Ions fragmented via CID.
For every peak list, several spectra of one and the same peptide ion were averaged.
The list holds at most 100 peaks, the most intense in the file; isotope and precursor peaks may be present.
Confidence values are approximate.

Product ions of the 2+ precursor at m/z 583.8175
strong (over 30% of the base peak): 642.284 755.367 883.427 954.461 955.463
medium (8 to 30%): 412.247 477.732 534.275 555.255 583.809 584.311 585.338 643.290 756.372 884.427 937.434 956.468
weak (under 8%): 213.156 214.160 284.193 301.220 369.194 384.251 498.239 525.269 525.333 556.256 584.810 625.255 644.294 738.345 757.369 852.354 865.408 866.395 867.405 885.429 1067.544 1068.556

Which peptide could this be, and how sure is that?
{"VLAQISGEGHR": 0.99}

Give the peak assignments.
369.19: y3 | 498.24: y4 | 555.26: y5 | 642.28: y6 | 755.37: y7 | 883.43: y8 | 954.46: y9 | 477.73: y9²⁺ | 1067.54: y10 | 534.28: y10²⁺ | 213.16: b2 | 284.19: b3 | 412.25: b4 | 525.33: b5 | 625.26: y6-NH3 | 738.35: y7-NH3 | 865.41: y8-H2O | 866.40: y8-NH3 | 937.43: y9-NH3 | 525.27: y10-H2O²⁺ | 384.25: a4 | 583.81: p²⁺ | 556.26: y5 M+1 | 584.31: p²⁺ M+1 | 584.81: p²⁺ M+2 | 643.29: y6 M+1 | 644.29: y6 M+2 | 756.37: y7 M+1 | 757.37: y7 M+2 | 867.41: y8-NH3 M+1 | 884.43: y8 M+1 | 885.43: y8 M+2 | 955.46: y9 M+1 | 956.47: y9 M+2 | 1068.56: y10 M+1

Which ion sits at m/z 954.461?
The peak at m/z 954.461 is the ion y9, which here means the last 9 residues (AQISGEGHR), charge 1+.

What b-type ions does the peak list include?
b2, b3, b4 and b5.

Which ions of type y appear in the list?
y3, y4, y5, y6, y7, y8, y9 and y10.